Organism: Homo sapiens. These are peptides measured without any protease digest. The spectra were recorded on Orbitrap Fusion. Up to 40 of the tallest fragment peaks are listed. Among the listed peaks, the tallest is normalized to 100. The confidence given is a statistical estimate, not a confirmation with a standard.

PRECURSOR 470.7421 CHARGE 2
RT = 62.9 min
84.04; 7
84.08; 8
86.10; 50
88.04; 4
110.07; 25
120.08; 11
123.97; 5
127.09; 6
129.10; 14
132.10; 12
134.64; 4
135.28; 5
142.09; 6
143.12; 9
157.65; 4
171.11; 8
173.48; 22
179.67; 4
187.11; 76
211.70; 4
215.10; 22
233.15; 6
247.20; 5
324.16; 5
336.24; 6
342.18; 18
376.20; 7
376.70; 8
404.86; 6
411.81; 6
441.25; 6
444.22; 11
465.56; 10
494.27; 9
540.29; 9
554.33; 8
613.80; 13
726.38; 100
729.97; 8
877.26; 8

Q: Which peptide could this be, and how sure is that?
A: {"DVGDIVHSV": "99%"}

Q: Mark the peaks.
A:
immonium L/I	86.10
a1+	88.04
immonium H	110.07
a2+	187.11
b2+	215.10
y3-H2O+	324.16
y3+	342.18
y4+	441.25
y5+	554.33
y7+	726.38

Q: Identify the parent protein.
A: Lysine-specific demethylase 3A (KDM3A, Q9Y4C1), residues 733 to 741.

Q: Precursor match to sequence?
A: Using the theoretical m/z of 470.7404, one obtains an error of +3.7 ppm.